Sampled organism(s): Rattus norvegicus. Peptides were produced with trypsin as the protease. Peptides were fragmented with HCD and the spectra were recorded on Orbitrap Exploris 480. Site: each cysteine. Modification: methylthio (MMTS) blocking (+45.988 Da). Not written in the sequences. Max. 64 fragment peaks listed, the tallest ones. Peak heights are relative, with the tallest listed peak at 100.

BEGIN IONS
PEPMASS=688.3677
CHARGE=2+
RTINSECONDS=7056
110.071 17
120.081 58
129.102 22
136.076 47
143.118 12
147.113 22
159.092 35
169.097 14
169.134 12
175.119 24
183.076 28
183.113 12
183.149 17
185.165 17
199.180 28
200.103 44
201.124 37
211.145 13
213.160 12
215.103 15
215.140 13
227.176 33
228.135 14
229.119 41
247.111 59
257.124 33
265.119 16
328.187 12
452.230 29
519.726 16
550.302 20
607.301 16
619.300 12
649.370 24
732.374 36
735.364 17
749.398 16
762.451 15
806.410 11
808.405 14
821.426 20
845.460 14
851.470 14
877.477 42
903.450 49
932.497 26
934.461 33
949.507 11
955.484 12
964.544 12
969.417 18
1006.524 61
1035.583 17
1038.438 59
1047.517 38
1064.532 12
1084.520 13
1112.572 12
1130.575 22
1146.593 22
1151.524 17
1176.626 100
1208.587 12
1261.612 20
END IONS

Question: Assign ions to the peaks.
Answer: 175.119 -> y1 +R, 550.302 -> y4 +DIF, 649.370 -> y5 +V, 762.451 -> y6 +L, 877.477 -> y7 +D, 1006.524 -> y8 +E, 1176.626 -> y10 +GL, 200.103 -> b2 +AQ, 257.124 -> b3 +G, 183.076 -> b2-NH3, 328.187 -> int(DLV), 120.081 -> immonium F

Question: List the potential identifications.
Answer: AQGLEDLVDIFR
Confidence in the match: 0.99

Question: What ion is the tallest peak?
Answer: The peak at m/z 1176.626 is assigned to y10, which represents the last 10 residues (GLEDLVDIFR), charge 1+.

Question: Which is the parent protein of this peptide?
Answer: WD repeat, SAM and U-box domain-containing protein 1 (Wdsub1, Q5FVN8), residues 343 to 354.

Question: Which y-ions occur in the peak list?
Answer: y1, y4, y5, y6, y7, y8 and y10.